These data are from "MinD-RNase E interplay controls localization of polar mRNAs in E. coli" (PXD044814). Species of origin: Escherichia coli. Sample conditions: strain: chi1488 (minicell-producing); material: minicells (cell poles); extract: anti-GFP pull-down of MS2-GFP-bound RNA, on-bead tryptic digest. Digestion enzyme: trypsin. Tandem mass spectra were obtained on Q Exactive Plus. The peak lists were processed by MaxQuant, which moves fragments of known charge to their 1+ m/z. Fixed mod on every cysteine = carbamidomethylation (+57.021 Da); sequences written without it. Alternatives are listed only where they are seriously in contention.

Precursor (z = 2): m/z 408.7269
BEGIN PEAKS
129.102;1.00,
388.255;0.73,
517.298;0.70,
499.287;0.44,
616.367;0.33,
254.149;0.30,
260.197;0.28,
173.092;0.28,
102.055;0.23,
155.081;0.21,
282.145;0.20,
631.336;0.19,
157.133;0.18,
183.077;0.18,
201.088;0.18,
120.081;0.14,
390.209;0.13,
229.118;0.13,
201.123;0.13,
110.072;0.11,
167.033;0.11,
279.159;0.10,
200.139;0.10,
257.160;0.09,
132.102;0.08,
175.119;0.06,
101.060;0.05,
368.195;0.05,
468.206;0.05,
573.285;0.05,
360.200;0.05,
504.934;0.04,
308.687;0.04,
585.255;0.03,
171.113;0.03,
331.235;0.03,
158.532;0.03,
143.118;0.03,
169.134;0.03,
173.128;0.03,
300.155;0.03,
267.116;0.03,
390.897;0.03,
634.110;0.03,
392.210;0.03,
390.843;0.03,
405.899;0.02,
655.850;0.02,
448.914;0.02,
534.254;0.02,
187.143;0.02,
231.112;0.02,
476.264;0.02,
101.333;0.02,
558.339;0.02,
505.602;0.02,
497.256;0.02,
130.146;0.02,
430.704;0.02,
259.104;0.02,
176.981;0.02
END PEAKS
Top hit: EAVEGAKL
Confidence: 99%
Modified residues: none
Protein: KHG/KDPG aldolase (eda, P0A957)
Protein positions: 206-213
Taxon: Escherichia coli
Fragment matches: [(388.255, "y4"), (517.298, "y5"), (499.287, "y5-18"), (616.367, "y6"), (260.197, "y2"), (173.092, "a2"), (102.055, "a1"), (282.145, "b3-18"), (183.077, "b2-18"), (201.088, "b2"), (229.118, "int VE"), (201.123, "int VE-28"), (200.139, "int AK"), (257.160, "int GAK"), (132.102, "y1"), (468.206, "b5-18"), (308.687, "y6^2+"), (171.113, "int AV"), (331.235, "y3"), (143.118, "int AV-28"), (300.155, "b3")]